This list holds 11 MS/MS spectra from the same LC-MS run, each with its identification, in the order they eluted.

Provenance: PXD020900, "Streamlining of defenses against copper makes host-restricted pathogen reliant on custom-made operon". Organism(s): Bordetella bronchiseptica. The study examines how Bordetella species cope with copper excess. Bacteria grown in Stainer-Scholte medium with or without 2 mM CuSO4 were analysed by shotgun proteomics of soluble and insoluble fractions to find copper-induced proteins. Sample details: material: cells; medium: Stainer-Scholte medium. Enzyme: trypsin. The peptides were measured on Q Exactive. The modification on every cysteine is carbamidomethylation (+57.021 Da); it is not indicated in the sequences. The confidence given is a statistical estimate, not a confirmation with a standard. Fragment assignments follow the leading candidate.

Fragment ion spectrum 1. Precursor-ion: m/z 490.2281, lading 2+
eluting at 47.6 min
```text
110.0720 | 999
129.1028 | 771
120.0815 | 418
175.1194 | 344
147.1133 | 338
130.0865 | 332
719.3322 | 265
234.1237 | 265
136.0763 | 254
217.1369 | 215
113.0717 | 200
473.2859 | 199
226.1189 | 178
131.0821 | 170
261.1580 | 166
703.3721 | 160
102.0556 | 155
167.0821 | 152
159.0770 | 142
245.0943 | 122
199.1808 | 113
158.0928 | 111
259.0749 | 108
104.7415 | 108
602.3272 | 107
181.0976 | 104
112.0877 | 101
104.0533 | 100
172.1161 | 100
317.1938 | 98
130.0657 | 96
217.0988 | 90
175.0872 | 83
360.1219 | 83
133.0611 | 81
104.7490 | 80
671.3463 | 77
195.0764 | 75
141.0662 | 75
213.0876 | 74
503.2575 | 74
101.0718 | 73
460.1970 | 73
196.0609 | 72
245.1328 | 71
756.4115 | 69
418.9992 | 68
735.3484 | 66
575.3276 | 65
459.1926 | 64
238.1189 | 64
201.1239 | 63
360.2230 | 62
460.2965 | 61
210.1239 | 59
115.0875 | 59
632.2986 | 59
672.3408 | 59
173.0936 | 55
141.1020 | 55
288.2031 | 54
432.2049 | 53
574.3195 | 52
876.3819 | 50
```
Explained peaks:
175.12 y1
288.20 y2
473.29 y4
602.33 y5
703.37 y6
158.09 y1-NH3
213.09 b2-CH4SO
259.07 b2-H2O
360.12 b3-H2O
102.06 a1
104.05 immonium M
112.09 immonium R-NH3
Sequence: EM[Oxidation]TEANLR [99%]
Mass error: -2.4 ppm | From protein: RNA polymerase sigma factor RpoD (rpoD, A0ABR4RCI5)

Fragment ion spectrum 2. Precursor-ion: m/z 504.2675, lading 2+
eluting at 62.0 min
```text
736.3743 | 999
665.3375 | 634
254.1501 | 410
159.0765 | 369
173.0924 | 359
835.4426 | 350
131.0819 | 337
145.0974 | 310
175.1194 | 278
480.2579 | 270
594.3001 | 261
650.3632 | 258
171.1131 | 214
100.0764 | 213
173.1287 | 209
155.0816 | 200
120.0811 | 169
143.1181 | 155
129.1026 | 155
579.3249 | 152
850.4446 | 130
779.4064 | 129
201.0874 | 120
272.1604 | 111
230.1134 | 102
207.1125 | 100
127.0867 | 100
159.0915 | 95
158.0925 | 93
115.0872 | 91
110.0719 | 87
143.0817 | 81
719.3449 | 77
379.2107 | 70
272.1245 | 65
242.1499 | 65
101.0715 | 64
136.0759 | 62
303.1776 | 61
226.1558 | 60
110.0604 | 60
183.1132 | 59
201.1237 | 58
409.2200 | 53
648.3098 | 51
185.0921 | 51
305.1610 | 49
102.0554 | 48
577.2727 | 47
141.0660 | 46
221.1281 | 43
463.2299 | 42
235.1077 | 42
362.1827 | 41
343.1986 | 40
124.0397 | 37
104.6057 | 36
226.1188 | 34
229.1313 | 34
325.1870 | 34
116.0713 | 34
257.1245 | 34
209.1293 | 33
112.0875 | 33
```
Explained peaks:
175.12 y1
379.21 y3
480.26 y4
594.30 y5
665.34 y6
736.37 y7
835.44 y8
173.09 b2
272.16 b3
343.20 b4
158.09 y1-NH3
305.16 y2-NH3
362.18 y3-NH3
463.23 y4-NH3
577.27 y5-NH3
648.31 y6-NH3
719.34 y7-NH3
409.22 y8-H2O++
155.08 b2-H2O
254.15 b3-H2O
325.19 b4-H2O
145.10 a2
115.09 int AA-CO
143.08 int AA
143.12 int VA-CO
171.11 int VA
173.13 int TV-CO
183.11 int TV-H2O
201.12 int TV
242.15 int VAA
257.12 int AAN
112.09 immonium R-NH3
120.08 immonium F
Sequence: ATVAANTGFR [99%]
Mass error: +0.8 ppm | From protein: TonB-dependent vitamin B12 receptor (L490_4280, A0ABR4RIZ5)
Another precursor seems to contribute: SAAEAVAYAR (2+), giving b2 159.08, b3 230.11, y5 579.32, y6 650.36, y7 779.41, y8 850.44

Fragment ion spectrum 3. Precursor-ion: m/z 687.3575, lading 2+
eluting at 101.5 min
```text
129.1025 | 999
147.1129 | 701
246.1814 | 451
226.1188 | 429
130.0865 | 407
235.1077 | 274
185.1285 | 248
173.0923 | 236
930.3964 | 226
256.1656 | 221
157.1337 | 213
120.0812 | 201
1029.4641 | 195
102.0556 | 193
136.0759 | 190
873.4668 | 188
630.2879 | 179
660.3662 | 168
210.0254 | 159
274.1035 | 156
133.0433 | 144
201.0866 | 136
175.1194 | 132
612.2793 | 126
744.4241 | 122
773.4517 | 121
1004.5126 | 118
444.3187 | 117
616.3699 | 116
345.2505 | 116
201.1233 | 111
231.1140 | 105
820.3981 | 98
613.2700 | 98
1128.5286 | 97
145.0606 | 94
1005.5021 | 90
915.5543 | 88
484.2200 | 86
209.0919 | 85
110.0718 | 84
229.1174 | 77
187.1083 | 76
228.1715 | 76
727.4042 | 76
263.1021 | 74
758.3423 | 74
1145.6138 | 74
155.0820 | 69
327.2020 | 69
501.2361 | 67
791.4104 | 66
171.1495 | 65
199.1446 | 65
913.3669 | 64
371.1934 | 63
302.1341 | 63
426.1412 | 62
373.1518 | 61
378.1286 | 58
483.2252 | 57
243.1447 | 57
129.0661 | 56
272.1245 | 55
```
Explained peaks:
147.11 y1
246.18 y2
345.25 y3
444.32 y4
616.37 y6
744.42 y7
873.47 y8
373.15 b3
630.29 b5
758.34 b6
930.40 b8
1029.46 b9
1128.53 b10
129.10 y1-H2O
130.09 y1-NH3
228.17 y2-H2O
727.40 y7-NH3
484.22 b4-NH3
612.28 b5-H2O
913.37 b8-NH3
231.11 a2
272.12 int GDV
371.19 int GDVV
102.06 immonium E
120.08 immonium F
Sequence: [Gln->pyro-Glu]-QFNKEQGDVVVK [99%]
Mass error: +1.3 ppm | From protein: sn-glycerol-3-phosphate-binding periplasmic protein UgpB (ugpB, A0A0H3LQK4)

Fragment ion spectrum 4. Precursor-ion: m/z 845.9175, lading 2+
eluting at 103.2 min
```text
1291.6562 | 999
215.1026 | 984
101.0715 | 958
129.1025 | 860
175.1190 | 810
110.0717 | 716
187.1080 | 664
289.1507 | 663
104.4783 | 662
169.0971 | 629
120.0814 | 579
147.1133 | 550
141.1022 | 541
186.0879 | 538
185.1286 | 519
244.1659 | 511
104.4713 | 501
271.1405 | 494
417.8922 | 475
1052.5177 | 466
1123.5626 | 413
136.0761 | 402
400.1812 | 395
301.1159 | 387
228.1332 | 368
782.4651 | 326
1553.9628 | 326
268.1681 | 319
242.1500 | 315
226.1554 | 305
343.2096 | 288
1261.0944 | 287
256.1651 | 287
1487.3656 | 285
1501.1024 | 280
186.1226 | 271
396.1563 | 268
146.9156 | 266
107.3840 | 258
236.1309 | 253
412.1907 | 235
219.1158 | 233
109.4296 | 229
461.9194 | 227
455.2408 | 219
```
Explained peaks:
147.11 y1
244.17 y2
1052.52 y10
1123.56 y11
1291.66 y13
215.10 b2
400.18 b4
129.10 y1-H2O
226.16 y2-H2O
187.11 a2
301.12 int DGQ
101.07 immonium Q
136.08 immonium Y
Sequence: VDGQPAAGDTYAVTTPK [90%]
Mass error: -0.3 ppm | From protein: Flagellar hook-associated protein 3-like protein (L490_2370, A0ABR4RF70)

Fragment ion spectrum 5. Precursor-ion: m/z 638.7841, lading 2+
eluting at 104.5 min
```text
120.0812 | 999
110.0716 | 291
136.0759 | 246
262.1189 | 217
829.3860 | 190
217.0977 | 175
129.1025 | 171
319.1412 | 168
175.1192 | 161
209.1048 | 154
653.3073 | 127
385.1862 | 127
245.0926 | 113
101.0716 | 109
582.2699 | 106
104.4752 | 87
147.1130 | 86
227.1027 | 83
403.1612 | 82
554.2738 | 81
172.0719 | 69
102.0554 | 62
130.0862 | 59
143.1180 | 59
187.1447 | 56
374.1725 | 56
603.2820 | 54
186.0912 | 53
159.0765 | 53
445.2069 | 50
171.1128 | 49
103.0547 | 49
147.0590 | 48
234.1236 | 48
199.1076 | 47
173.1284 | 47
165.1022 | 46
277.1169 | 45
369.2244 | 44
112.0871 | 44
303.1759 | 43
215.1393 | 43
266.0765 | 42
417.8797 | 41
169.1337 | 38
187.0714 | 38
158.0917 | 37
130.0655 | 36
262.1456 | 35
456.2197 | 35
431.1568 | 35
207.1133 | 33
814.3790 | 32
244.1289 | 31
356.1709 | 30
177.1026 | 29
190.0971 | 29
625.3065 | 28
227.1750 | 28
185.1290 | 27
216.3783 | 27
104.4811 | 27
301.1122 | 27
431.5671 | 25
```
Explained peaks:
385.19 y4
456.22 y5
603.28 y6
829.39 y8
262.12 b2
319.14 b3
159.08 y2-H2O
245.09 b2-NH3
431.16 b4-NH3
234.12 a2
172.07 int NG
187.07 int GE
199.11 int EP-CO
209.10 int AH
227.10 int EP
277.12 int EF
301.11 int NGE
356.17 int FAH
374.17 int PEF
445.21 int PEFA
582.27 int PEFAH
653.31 int PEFAHA
102.06 immonium E
110.07 immonium H
120.08 immonium F
Sequence: FNGEPEFAHASA [99%]
Mass error: +1.3 ppm | From protein: N-acetyltransferase YedL (L490_3694, A0ABR4RKT8)

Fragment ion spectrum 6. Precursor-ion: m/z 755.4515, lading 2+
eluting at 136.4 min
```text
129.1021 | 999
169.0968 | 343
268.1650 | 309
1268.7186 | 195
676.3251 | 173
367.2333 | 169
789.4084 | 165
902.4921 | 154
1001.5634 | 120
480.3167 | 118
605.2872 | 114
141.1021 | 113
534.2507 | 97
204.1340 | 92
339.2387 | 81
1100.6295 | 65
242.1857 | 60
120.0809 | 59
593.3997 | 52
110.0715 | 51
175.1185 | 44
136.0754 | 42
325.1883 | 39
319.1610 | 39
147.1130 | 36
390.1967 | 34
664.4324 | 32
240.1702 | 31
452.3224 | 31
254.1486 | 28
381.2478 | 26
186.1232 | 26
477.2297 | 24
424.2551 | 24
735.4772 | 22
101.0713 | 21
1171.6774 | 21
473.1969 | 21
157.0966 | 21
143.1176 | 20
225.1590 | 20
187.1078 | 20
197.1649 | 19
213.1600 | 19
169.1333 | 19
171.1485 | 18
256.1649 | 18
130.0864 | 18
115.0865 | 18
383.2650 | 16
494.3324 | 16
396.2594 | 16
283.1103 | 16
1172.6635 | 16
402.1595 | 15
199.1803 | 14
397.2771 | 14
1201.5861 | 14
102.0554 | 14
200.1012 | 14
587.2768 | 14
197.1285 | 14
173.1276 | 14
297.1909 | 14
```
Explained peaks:
147.11 y1
204.13 y2
319.16 y3
390.20 y4
477.23 y5
534.25 y6
605.29 y7
676.33 y8
789.41 y9
902.49 y10
1001.56 y11
1100.63 y12
1268.72 y14
242.19 b2
339.24 b3
129.10 y1-H2O
130.09 y1-NH3
186.12 y2-H2O
187.11 y2-NH3
587.28 y7-H2O
225.16 b2-NH3
480.32 b10-NH3++
200.10 int AAG
256.16 int LAA
268.17 int PAV
297.19 int KPA
367.23 int PAVV
383.27 int AVVL
396.26 int KPAV
397.28 int VLLA
593.40 int PAVVLL
Sequence: LKPAVVLLAAGSADGK [99%]
Mass error: -2.8 ppm | From protein: Alanine--tRNA ligase (alaS, Q7WHL6)

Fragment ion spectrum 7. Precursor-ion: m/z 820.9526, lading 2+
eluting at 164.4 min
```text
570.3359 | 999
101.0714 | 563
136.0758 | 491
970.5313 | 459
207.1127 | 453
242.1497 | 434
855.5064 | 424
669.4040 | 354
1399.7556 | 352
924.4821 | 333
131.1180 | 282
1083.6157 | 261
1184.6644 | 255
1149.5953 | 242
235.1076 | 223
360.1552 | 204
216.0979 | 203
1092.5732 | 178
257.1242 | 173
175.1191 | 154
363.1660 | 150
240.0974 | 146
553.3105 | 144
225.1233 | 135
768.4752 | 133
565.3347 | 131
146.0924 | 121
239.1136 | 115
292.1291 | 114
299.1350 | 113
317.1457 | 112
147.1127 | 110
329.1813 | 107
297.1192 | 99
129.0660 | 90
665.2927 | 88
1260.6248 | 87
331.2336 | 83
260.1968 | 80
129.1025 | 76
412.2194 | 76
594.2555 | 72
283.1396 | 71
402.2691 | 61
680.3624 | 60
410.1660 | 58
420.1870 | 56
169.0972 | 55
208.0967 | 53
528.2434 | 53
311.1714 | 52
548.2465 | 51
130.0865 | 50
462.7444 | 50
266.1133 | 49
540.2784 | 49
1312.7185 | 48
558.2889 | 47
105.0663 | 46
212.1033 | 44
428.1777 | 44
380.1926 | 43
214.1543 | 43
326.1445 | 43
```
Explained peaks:
175.12 y1
570.34 y5
669.40 y6
768.48 y7
855.51 y8
970.53 y9
1083.62 y10
1184.66 y11
1312.72 y12
1399.76 y13
242.15 b2
329.18 b3
558.29 b5
553.31 y5-NH3
225.12 b2-NH3
311.17 b3-H2O
540.28 b5-H2O
214.15 a2
169.10 int PA
216.10 int QS
283.14 int PAN
299.14 int SQT-H2O
317.15 int SQT
101.07 immonium Q
Sequence: IQSQTLDSVVPANLR [99%]
Mass error: +0.8 ppm | From protein: ABC transporter, solute-binding protein (L490_2762, A0ABR4RJH4)
Another precursor seems to contribute: AYQQGPAPFDYAALK (2+), giving y1 147.11, b2 235.11, y2 260.20, y3 331.23, b3 363.17, y4 402.27, b5 548.25, y5 565.33, y6 680.36, y8 924.48, y10 1092.57, y11 1149.60

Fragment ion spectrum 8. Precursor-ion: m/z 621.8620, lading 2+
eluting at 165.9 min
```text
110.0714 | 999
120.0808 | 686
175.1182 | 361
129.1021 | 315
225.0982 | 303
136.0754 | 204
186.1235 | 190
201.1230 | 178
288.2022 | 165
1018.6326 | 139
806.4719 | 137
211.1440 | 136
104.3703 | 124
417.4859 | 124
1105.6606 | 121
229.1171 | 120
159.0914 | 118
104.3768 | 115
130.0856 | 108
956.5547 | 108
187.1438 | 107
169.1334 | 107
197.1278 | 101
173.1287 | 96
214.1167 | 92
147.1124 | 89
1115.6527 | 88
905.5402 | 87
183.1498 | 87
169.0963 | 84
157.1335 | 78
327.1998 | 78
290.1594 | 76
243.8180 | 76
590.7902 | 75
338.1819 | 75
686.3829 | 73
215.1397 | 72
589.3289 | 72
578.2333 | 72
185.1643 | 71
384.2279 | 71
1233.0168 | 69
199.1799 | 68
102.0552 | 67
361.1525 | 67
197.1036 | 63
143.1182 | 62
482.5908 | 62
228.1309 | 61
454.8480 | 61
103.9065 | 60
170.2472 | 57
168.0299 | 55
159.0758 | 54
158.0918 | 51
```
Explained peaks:
175.12 y1
288.20 y2
806.47 y6
905.54 y7
1018.63 y8
1105.66 y9
225.10 b2
338.18 b3
158.09 y1-NH3
197.10 a2
102.06 immonium E
110.07 immonium H
136.08 immonium Y
Sequence: HSLVLIEYLR [99%]
Mass error: -3.0 ppm | From protein: N-acetyltransferase YedL (L490_4287, A0ABR4RHJ5)

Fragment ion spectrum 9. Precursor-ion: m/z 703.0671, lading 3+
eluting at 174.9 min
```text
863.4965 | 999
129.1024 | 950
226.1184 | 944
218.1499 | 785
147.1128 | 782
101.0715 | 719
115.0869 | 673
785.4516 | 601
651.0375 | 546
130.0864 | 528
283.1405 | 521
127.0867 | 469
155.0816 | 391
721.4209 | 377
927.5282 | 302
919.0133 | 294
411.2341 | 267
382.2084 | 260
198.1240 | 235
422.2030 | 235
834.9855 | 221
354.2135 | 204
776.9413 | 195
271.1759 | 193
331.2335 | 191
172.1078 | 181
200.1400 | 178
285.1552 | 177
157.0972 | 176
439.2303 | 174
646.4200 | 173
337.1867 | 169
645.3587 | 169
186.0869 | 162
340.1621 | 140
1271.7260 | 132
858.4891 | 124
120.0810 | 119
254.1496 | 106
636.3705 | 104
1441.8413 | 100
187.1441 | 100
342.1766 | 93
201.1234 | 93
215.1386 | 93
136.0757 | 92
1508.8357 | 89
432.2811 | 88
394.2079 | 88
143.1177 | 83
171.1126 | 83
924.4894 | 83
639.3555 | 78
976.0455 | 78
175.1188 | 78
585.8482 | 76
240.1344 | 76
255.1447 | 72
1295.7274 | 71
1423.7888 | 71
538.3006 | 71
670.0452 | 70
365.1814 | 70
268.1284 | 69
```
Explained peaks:
147.11 y1
218.15 y2
331.23 y3
432.28 y4
646.42 y6
858.49 y8
585.85 y11++
1271.73 y12
636.37 y12++
1441.84 y14
721.42 y14++
785.45 y15++
834.99 y16++
863.50 y17++
927.53 y18++
976.05 y19++
651.04 y19+++
670.05 y20+++
157.10 b2
254.15 b3
382.21 b4
439.23 b5
538.30 b6
130.09 y1-NH3
200.14 y2-H2O
201.12 y2-NH3
776.94 y15-NH3++
919.01 y18-NH3++
365.18 b4-NH3
422.20 b5-NH3
129.10 a2
354.21 a4
411.23 a5
127.09 int GP-CO
143.12 int GL-CO
155.08 int GP
171.11 int GL
186.09 int QG
187.14 int LT-CO
198.12 int PQ-CO
215.14 int LT
226.12 int PQ
283.14 int GPQ
285.16 int QGV
340.16 int GPQG
342.18 int GVQG
101.07 immonium Q
Sequence: VGPQGVQGLTGVRPDLTTLAK [99%]
Mass error: -0.1 ppm | From protein: Glutamate-1-semialdehyde 2,1-aminomutase (hemL, Q7WF71)

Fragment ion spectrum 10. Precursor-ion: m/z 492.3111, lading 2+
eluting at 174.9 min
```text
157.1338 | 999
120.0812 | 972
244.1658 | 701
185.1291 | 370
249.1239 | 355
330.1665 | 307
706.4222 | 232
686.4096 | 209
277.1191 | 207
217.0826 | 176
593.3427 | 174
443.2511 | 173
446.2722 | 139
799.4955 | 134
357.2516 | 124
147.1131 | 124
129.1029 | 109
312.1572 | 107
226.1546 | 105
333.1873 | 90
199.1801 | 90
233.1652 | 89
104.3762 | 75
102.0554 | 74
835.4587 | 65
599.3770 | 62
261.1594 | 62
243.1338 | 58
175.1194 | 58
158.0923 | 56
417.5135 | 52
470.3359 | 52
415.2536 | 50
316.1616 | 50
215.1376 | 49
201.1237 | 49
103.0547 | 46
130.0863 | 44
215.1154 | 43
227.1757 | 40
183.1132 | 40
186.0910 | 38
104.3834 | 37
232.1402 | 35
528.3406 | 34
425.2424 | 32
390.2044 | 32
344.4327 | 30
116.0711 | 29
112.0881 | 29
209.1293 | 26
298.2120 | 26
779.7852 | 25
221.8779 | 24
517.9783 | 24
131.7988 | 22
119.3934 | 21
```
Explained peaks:
147.11 y1
244.17 y2
357.25 y3
470.34 y4
599.38 y5
686.41 y6
799.50 y7
185.13 b2
298.21 b3
129.10 y1-H2O
130.09 y1-NH3
226.15 y2-H2O
157.13 a2
312.16 int LSE-H2O
330.17 int LSE
443.25 int LLSE
102.06 immonium E
Sequence: ALLSEILPK [99%]
Mass error: +1.4 ppm | From protein: DNA-directed RNA polymerase subunit beta' (rpoC, Q7WRD8)
Another precursor seems to contribute: FELFITGR (2+), giving y1 175.12, y2 232.14, b2 277.12, y3 333.19, b3 390.20, y4 446.27, y5 593.34, y6 706.42

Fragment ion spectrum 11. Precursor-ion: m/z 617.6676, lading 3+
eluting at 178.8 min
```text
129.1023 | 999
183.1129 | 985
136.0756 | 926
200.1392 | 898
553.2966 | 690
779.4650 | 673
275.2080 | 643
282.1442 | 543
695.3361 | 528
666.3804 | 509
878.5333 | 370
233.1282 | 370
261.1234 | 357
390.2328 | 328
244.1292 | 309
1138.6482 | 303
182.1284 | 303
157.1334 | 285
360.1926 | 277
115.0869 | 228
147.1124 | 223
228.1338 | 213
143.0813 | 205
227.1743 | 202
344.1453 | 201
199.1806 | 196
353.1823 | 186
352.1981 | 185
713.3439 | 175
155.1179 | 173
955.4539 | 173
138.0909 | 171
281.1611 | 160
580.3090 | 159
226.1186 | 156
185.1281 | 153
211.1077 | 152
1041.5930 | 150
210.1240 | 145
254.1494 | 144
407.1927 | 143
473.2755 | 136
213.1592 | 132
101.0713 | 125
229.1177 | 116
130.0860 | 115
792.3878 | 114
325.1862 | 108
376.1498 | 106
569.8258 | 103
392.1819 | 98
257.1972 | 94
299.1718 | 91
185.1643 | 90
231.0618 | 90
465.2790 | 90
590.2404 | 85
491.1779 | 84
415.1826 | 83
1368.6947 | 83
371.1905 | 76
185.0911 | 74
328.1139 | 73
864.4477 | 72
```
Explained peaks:
147.11 y1
275.21 y2
390.23 y3
553.30 y4
666.38 y5
779.47 y6
878.53 y7
1041.59 y8
1138.65 y9
569.83 y9++
1368.69 y11
228.13 b2
299.17 b3
713.34 b7
129.10 y1-H2O
130.09 y1-NH3
257.20 y2-H2O
210.12 b2-H2O
211.11 b2-NH3
281.16 b3-H2O
282.14 b3-NH3
352.20 b4-H2O
353.18 b4-NH3
465.28 b5-H2O
580.31 b6-H2O
695.34 b7-H2O
792.39 b8-H2O
955.45 b9-H2O
101.07 a1
200.14 a2
115.09 int AA-CO
143.08 int AA
157.13 int AL-CO
185.13 int AL
185.16 int VL-CO
199.18 int LI-CO
213.16 int VL
227.17 int LI
229.12 int LD
231.06 int DD
233.13 int PY-CO
244.13 int DK
261.12 int PY
328.11 int DDP
344.15 int LDD
360.19 int PYV
371.19 int AALD
376.15 int DPY
392.18 int IYD
407.19 int YDK
415.18 int ALDD
473.28 int PYVL
491.18 int DDPY
136.08 immonium Y
Sequence: QVAALDDPYVLIYDKK [99%]
Mass error: -0.9 ppm | From protein: Chaperonin GroEL (groEL, Q7WNS4)